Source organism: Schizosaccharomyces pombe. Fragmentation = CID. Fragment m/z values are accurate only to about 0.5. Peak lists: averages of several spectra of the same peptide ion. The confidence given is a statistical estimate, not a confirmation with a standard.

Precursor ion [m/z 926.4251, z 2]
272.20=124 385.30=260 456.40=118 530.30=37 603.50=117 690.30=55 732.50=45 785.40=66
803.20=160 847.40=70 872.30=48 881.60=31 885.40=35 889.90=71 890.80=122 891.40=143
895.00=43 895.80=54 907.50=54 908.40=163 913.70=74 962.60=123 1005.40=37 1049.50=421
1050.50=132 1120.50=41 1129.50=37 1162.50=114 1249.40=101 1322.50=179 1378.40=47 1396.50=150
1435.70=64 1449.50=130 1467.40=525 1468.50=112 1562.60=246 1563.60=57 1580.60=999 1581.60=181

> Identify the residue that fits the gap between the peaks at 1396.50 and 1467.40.
The spacing comes out at 70.90. That corresponds to alanine (A), residue mass 71.04.

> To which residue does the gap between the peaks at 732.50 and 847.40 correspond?
The residue matching the gap of 114.90 is aspartate (D), residue mass 115.03.

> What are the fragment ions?
272.20,y2+
385.30,y3+
456.40,y4+
603.50,y5+
732.50,y6+
847.40,y7+
962.60,y8+
1049.50,y9+
1162.50,y10+
1322.50,y11+
1435.70,y12+
530.30,b5+
690.30,b6+
803.20,b7+
1005.40,b9+
1120.50,b10+
1249.40,b11+
1396.50,b12+
1467.40,b13+
1580.60,b14+
785.40,b7-H2O+
872.30,b8-H2O+
1378.40,b12-H2O+
1449.50,b13-H2O+
1562.60,b14-H2O+
1050.50,y9+ isotope
1468.50,b13+ isotope
1563.60,b14-H2O+ isotope
1581.60,b14+ isotope

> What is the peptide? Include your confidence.
DTAELC(+57.02)ISDDEFALPR (confidence 0.99)

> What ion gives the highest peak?
m/z 1580.60 is identified as b14+, representing the first 14 residues (DTAELCISDDEFAL), charge 1+.

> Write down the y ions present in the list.
y2, y3, y4, y5, y6, y7, y8, y9, y10, y11 and y12.

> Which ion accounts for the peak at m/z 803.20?
m/z: 803.20 | Ion: b7+ | Description: the first 7 residues (DTAELCI), charge 1+

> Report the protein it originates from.
Probable asparagine synthetase [glutamine-hydrolyzing] (asn1, P78753), residues 482 to 497.